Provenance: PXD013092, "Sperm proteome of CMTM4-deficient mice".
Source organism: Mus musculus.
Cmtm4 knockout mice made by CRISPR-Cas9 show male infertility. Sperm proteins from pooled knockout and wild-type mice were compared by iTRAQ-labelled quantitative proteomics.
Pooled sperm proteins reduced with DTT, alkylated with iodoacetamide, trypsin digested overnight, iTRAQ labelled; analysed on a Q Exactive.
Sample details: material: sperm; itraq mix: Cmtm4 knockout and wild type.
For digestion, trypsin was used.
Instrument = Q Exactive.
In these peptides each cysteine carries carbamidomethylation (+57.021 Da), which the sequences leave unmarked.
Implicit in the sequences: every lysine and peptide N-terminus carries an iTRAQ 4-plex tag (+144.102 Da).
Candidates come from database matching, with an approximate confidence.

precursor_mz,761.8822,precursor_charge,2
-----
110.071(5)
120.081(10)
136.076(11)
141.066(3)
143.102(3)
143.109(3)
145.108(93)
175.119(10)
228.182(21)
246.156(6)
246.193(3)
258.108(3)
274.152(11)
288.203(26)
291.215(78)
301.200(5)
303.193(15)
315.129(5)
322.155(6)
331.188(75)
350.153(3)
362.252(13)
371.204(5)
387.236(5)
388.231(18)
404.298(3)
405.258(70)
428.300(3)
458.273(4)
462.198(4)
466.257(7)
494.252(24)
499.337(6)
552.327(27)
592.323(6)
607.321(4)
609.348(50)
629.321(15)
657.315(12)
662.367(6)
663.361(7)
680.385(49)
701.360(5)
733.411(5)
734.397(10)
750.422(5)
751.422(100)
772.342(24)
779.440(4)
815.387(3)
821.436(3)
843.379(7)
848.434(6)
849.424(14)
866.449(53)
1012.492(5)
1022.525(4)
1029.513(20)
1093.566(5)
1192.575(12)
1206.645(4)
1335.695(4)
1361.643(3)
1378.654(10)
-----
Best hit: WYYN(+0.98)AAGFNK - 0.99
Modifications: deamidation on N4; Precursor error: +0.2 ppm; Matched intensity: 79%; Cleavages seen: 9 of 9; Source protein: Cytochrome b-c1 complex subunit 7 (Uqcrb, Q9D855); Location: 20-29; Species: Mus musculus; Neutral mass: 1521.750 Da; Residues whose order the peaks leave open: none
Marked peaks:
| m/z | ion |
|---|---|
| 120.081 | imm F |
| 136.076 | imm Y |
| 145.108 | intact tag |
| 258.108 | internal N(+0.98)AA |
| 291.215 | y1 |
| 303.193 | a1 |
| 315.129 | internal N(+0.98)AAG |
| 331.188 | b1 |
| 388.231 | y2-NH3 |
| 405.258 | y2 |
| 466.257 | a2 |
| 494.252 | b2 |
| 552.327 | y3 |
| 592.323 | y4-NH3 |
| 609.348 | y4 |
| 629.321 | a3 |
| 657.315 | b3 |
| 663.361 | y5-NH3 |
| 680.385 | y5 |
| 734.397 | y6-NH3 |
| 751.422 | y6 |
| 772.342 | b4 |
| 815.387 | a5 |
| 843.379 | b5 |
| 849.424 | y7-NH3 |
| 866.449 | y7 |
| 1012.492 | y8-NH3 |
| 1029.513 | y8 |
| 1192.575 | y9 |